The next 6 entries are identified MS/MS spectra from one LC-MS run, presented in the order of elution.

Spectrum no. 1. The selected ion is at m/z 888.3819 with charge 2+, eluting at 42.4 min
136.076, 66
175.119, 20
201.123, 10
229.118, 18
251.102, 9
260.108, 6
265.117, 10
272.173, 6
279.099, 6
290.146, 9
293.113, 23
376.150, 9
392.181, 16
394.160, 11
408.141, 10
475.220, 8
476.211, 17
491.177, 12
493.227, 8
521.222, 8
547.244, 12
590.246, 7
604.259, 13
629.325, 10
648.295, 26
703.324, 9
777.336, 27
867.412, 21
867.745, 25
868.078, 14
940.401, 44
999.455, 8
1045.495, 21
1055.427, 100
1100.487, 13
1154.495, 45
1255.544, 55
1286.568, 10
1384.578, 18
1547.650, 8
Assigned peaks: 175.119: y1 +R; 290.146: y2 +D; 476.211: y4 +GE; 547.244: y5 +A; 648.295: y6 +T; 777.336: y7 +E; 940.401: y8 +Y; 1055.427: y9 +D; 1154.495: y10 +V; 1255.544: y11 +T; 1384.578: y12 +E; 1547.650: y13 +Y; 229.118: b2 +LD; 392.181: b3 +Y; 521.222: b4 +E; 604.259: b5-H2O; 703.324: b6-H2O; 201.123: a2; 493.227: a4; 251.102: internal-DY-CO; 265.117: internal-YE-CO; 279.099: internal-DY; 293.113: internal-YE; 376.150: internal-YET-H2O; 394.160: internal-YET; 408.141: internal-DYE; 136.076: imm(Y)
Possible identities:
1) LDYETVDYETAGEDR (confident)
Theoretical neutral mass: 1774.7534 Da; Precursor mass error: -2.3 ppm; Organism: Paracoccus denitrificans; Residues whose order the peaks leave open: L1-D2, G12-E13

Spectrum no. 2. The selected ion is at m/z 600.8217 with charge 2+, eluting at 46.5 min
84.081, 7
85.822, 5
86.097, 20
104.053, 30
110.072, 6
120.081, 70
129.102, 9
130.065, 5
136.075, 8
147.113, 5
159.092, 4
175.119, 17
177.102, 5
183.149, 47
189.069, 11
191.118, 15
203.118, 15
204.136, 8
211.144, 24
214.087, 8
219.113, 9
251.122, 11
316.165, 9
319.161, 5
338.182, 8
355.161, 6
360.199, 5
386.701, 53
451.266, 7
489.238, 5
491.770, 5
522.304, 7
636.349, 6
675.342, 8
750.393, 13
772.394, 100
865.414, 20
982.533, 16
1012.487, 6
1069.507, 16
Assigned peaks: 175.119: y1 +R; 360.199: y3 +GQ; 489.238: y4 +E; 675.342: y6 +SV; 772.394: y7 +P; 386.701: y7²⁺; 982.533: y9 +PL; 491.770: y9²⁺; 219.113: b2 +FA; 316.165: b3 +P; 191.118: a2; 183.149: internal-PL-CO; 211.144: internal-PL; 86.097: imm(L/I); 120.081: imm(F)
Possible identities:
1) FAPLPSVEGQR (confident)
Theoretical neutral mass: 1199.6299 Da; Precursor mass error: -0.9 ppm; Organism: Paracoccus denitrificans; Residues whose order the peaks leave open: F1-A2, S6-V7, G9-Q10
Probable second peptide in the scan: MGFDNNALYR (2+), giving 189.069: b2; 338.182: y2; 451.266: y3; 522.304: y4; 636.349: y5; 750.393: y6; 865.414: y7; 1012.487: y8; 1069.507: y9

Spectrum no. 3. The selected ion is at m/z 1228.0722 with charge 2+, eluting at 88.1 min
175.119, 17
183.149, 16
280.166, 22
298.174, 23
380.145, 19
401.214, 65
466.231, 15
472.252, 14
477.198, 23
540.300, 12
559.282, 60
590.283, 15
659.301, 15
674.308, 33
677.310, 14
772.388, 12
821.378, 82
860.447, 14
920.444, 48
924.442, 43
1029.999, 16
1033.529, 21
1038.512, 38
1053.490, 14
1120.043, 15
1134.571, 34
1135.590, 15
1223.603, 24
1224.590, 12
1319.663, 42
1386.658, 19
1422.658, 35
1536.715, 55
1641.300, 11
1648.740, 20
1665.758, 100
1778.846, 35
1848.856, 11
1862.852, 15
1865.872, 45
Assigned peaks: 466.231: y4; 924.442: y8; 1053.490: y9 +E; 1223.603: y11 +GI; 1386.658: y12 +Y; 1862.852: y16; 860.447: y8-CH4SO
Possible identities:
1) TGTWFGYQQYGIEPDFVTM[Oxidation]AK (fairly confident)
Theoretical neutral mass: 2454.1202 Da; Precursor mass error: +3.9 ppm; Organism: Paracoccus denitrificans; Residues whose order the peaks leave open: T1-F5, G6-Q9, G11-I12, P14-V17, T18-K21

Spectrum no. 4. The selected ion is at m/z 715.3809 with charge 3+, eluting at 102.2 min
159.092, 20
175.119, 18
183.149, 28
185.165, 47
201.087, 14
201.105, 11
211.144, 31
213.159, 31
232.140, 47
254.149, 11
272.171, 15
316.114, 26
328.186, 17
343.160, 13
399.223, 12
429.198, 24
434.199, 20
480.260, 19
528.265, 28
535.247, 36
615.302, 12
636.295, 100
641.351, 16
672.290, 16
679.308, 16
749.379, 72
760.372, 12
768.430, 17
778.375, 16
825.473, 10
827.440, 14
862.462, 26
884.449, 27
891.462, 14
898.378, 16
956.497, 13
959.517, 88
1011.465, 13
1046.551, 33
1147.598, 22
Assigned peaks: 175.119: y1 +R; 232.140: y2 +G; 434.199: y4 +SD; 535.247: y5 +T; 636.295: y6 +T; 749.379: y7 +L; 862.462: y8 +L; 959.517: y9 +P; 480.260: y9²⁺; 1046.551: y10 +S; 1147.598: y11 +T; 213.159: b2 +VL; 328.186: b3 +D; 399.223: b4 +A; 528.265: b5 +E; 641.351: b6 +I; 884.449: b8 +WG; 185.165: a2; 183.149: internal-PL-CO; 201.087: internal-AE; 211.144: internal-PL; 316.114: internal-DAE; 429.198: internal-LDAE; 159.092: imm(W)
Possible identities:
1) VLDAEIWGLTSPLLTTSDGR (confident)
Theoretical neutral mass: 2143.1161 Da; Precursor mass error: +2.2 ppm; Organism: Paracoccus denitrificans; Residues whose order the peaks leave open: V1-L2, W7-G8, S17-D18
Probable second peptide in the scan: VDQVDDPELLELVEM[Oxidation]EVR (3+), giving 343.160: b3; 679.308: y5; 778.375: y6; 891.462: y7; 898.378: b8; 1011.465: b9

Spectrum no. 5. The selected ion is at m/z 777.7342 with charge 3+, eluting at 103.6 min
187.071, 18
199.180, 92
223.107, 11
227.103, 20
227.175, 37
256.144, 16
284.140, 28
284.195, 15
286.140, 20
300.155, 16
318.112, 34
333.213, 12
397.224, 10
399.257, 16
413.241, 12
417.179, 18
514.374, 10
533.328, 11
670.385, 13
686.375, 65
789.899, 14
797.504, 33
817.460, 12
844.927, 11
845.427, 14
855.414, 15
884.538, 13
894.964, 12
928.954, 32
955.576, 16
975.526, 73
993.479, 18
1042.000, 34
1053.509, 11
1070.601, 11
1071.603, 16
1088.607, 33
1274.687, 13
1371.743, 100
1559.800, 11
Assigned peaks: 333.213: y3 +SVK; 533.328: y5 +SI; 670.385: y6 +H; 817.460: y7 +F; 975.526: y9 +GT; 1088.607: y10 +L; 1274.687: y11 +W; 1371.743: y12 +P; 686.375: y12²⁺; 1559.800: y14 +GM; 844.927: y15²⁺ +E; 227.175: b2 +LL; 284.195: b3 +G; 413.241: b4 +E; 1070.601: y10-H2O; 199.180: a2; 187.071: internal-GE; 256.144: internal-PW-CO; 284.140: internal-PW; 286.140: internal-VEG; 300.155: internal-LGE; 318.112: internal-GEM; 397.224: internal-PWL; 417.179: internal-GEMV; 845.427: y15²⁺ isotope
Possible identities:
1) LLGEMVEGMPWLGTFHSISVK (confident)
Theoretical neutral mass: 2330.1803 Da; Precursor mass error: +0.2 ppm; Organism: Paracoccus denitrificans; Residues whose order the peaks leave open: M5-V6, G8-M9, G13-T14, S17-I18, S19-K21

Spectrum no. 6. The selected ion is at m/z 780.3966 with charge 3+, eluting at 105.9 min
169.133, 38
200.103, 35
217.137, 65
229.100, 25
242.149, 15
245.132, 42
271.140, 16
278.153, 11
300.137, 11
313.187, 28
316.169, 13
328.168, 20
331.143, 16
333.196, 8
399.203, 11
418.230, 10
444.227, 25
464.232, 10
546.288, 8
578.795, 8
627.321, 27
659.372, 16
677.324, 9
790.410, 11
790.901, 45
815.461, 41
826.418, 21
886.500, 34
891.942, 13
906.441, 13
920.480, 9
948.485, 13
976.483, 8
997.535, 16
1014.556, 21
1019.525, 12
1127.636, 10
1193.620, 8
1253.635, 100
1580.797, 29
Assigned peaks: 278.153: y2 +MK; 464.232: y3 +W; 906.441: y7; 1019.525: y8 +L; 578.795: y9²⁺ +H; 1253.635: y10 +P; 627.321: y10²⁺; 1580.797: y13 +PMV; 790.901: y13²⁺; 826.418: y14²⁺ +A; 891.942: y15²⁺ +M; 948.485: y16²⁺ +L; 245.132: b2 +IM; 316.169: b3 +A; 444.227: b4 +Q; 217.137: a2; 200.103: internal-AQ; 229.100: internal-PM; 242.149: internal-QL; 300.137: internal-MAP; 313.187: internal-AQL; 328.168: internal-PMV; 331.143: internal-MAQ; 399.203: internal-APMV; 677.324: internal-PHLAEE
Possible identities:
1) IMAQLMAPMVPHLAEEIWMK (confident)
Theoretical neutral mass: 2338.1710 Da; Precursor mass error: -1.3 ppm; Organism: Paracoccus denitrificans; Residues whose order the peaks leave open: I1-M2, P8-V10, A14-I17, M19-K20

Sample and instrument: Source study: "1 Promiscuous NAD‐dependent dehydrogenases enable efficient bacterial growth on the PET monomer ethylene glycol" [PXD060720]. The sample derives from Paracoccus denitrificans SD1. Cell pellets lysed in detergent with heat and sonication, reduced (TCEP), alkylated (iodoacetamide), SP3 cleanup and tryptic digest, C18 desalting; nanoLC C18 reversed-phase, Orbitrap, data-independent acquisition. Experimental condition: material: cells. Digestion: trypsin. Fragmentation by HCD; spectra measured on Orbitrap Exploris 480.